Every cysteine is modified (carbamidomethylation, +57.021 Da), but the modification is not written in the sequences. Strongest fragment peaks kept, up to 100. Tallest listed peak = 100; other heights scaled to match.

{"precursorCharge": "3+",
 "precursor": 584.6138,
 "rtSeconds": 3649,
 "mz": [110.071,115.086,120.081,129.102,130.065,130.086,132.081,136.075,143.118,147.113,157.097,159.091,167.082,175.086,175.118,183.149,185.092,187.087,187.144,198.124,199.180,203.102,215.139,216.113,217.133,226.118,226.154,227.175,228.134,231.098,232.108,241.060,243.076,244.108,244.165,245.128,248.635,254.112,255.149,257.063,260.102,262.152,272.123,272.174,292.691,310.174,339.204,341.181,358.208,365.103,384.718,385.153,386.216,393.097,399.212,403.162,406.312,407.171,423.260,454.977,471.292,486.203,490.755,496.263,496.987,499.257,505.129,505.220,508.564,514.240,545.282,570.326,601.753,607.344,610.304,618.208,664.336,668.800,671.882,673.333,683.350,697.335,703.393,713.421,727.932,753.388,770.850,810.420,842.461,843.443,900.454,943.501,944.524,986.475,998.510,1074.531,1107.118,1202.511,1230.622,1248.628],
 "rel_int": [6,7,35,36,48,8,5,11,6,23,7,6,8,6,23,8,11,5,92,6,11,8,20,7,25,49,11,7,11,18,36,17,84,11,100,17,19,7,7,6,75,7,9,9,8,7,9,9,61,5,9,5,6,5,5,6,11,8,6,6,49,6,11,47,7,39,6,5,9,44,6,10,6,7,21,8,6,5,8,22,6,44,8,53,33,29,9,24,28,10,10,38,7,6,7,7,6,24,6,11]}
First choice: GW[Oxidation]FPSSMTEEILNPK
ID confidence: 60%
Other contenders: GWFPSSM[Oxidation]TEEILNPK (prob. 40%)
Species: Homo sapiens | Measured neutral mass: 1750.820 Da
Fragment matches (best match):
120.081 → immonium F
129.102 → y1-H2O
130.086 → y1-NH3
147.113 → y1
159.091 → immonium W
226.154 → y2-H2O
232.108 → a2
244.165 → y2
254.112 → internal PSS-H2O
260.102 → b2
272.123 → internal PSS
292.691 → y5++
341.181 → y3-NH3
358.208 → y3
403.162 → internal PSSM
407.171 → b3
471.292 → y4
664.336 → y12-H2O++
673.333 → y12++
713.421 → y6
842.461 → y7
943.501 → y8

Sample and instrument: The origin of the sample is Homo sapiens. The digesting enzyme was trypsin. Fragmented using HCD.